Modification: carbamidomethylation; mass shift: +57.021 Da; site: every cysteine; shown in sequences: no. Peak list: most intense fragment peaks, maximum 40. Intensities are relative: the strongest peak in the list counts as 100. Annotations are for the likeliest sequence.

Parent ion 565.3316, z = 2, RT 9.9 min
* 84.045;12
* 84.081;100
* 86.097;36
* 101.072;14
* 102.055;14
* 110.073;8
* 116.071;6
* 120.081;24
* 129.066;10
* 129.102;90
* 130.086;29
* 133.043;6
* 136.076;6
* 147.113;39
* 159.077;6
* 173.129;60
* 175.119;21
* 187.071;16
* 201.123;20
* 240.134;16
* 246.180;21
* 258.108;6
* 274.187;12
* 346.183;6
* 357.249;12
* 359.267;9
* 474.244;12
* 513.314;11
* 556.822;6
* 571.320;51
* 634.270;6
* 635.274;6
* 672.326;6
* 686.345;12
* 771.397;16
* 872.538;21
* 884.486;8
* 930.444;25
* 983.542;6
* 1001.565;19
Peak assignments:
147.113  y1
246.180  y2
359.267  y3
1001.565  y9
672.326  b6
771.397  b7
884.486  b8
983.542  b9
129.102  y1-H2O
130.086  y1-NH3
240.134  b2-H2O
556.822  precursor-NH3++
84.045  imm. E-H2O
84.081  imm. K-NH3
86.097  imm. L/I
101.072  imm. Q
102.055  imm. E
Interpretation: KEANTQVLVK (confidence 0.99)
Modified residues: none
Chemical formula: C49H88N14O16
Calculated monoisotopic mass: 1128.6503 Da
Precursor error: -1.4 ppm
Matched intensity: 55%
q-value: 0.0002
Protein match: Type IV pilus secretin PilQ (pilQ, Q1D0B4)
Residues: 827-836
Neutral mass: 1128.649 Da

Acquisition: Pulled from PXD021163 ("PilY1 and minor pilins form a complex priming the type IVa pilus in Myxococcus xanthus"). Sampled organism(s): Myxococcus xanthus DK 1622. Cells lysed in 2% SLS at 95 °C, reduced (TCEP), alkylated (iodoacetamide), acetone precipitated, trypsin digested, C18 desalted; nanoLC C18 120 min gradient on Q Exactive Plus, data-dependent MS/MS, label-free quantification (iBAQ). Recorded for this sample: strain: DK1622 derivative. Enzyme: trypsin.